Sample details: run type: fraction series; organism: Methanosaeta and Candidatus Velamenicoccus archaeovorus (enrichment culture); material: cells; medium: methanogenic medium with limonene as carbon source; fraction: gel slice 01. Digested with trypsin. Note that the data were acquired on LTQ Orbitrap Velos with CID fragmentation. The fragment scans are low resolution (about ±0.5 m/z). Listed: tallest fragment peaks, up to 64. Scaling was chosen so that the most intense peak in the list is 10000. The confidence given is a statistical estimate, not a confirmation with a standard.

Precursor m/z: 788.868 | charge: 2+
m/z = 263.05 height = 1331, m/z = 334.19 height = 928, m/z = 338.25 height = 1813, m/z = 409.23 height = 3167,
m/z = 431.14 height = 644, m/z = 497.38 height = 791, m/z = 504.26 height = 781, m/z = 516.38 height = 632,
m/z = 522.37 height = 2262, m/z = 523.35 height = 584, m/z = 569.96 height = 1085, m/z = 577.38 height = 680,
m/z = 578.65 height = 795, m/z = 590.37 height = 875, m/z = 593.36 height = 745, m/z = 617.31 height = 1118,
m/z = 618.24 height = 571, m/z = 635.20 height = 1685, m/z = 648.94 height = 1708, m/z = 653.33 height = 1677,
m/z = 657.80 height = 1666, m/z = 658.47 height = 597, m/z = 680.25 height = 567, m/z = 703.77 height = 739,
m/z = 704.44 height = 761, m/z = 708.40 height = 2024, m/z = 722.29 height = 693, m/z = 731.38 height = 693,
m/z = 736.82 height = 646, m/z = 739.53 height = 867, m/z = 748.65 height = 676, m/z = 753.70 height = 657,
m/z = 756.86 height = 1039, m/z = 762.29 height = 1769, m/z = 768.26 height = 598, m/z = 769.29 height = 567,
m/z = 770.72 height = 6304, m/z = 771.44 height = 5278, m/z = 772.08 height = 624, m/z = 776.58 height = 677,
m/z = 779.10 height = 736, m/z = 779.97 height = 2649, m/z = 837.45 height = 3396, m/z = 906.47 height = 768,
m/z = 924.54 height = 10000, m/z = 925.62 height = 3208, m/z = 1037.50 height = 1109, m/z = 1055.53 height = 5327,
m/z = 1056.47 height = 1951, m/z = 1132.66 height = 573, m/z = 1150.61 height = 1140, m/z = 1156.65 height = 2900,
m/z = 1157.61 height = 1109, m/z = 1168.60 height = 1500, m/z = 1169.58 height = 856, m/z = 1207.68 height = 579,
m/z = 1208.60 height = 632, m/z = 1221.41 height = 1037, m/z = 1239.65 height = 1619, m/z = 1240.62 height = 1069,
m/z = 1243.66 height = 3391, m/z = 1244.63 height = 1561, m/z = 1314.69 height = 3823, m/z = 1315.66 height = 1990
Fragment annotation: y2 +YR (338.25), y3 +A (409.23), y5 +AL (593.36), y6 +D (708.40), y7 +E (837.45), y8 +S (924.54), y9 +M (1055.53), y10 +T (1156.65), y11 +S (1243.66), y12 +A (1314.69), y12^2 (657.80), y13^2 +Y (739.53), b3 +VYA (334.19), b6 +STM (653.33), b11 (1168.60), b12 +A (1239.65), y8-18 (906.47), y10-18^2 (569.96), y12-18^2 (648.94), b5-18 (504.26), b7-18 (722.29), b11-18 (1150.61), b5 or y4 (522.37), b10-18 or y9-18 (1037.50), parent-18^2 (779.97), y8 iso1 (925.62), y9 iso1 (1056.47), y10 iso1 (1157.61), b11 iso1 (1169.58), b12 iso1 (1240.62), y11 iso1 (1244.63), y12 iso1 (1315.66)
Best match: VYASTMSEDALAYR - secure, 99%
Modified residues: none
Chemical formula: C68H105N17O24S
Measured neutral mass: 1575.721 Da